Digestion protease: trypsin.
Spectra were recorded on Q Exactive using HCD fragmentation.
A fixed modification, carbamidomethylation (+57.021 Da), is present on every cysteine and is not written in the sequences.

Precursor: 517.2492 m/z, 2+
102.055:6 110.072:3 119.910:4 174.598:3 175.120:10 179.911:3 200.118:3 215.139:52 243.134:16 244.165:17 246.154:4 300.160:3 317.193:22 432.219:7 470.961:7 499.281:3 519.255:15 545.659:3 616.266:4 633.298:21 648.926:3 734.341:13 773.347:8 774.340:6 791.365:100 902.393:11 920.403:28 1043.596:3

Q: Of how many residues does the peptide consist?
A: 10 residues long.

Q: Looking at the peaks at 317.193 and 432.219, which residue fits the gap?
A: Gap: 115.026 | Match: aspartate (D) | Residue mass: 115.027

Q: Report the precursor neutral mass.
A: Result 1032.484 Da; calc: (m/z − 1.00728) × 2.

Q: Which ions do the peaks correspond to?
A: 175.12 is y1, 246.15 is y2, 317.19 is y3, 432.22 is y4, 519.26 is y5, 633.30 is y6, 734.34 is y7, 791.37 is y8, 920.40 is y9, 243.13 is b2, 300.16 is b3, 616.27 is y6-NH3, 773.35 is y8-H2O, 774.34 is y8-NH3, 902.39 is y9-H2O, 215.14 is a2, 102.06 is immonium E

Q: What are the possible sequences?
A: LEGTNSDAAR (strong, 95%)

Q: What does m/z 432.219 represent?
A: The ion y4 gives the peak at m/z 432.219; it corresponds to the last 4 residues (DAAR), charge 1+.

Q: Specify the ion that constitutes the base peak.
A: The ion y8 gives the peak at m/z 791.365; it corresponds to the last 8 residues (GTNSDAAR), charge 1+.

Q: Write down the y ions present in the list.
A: y1, y2, y3, y4, y5, y6, y7, y8 and y9.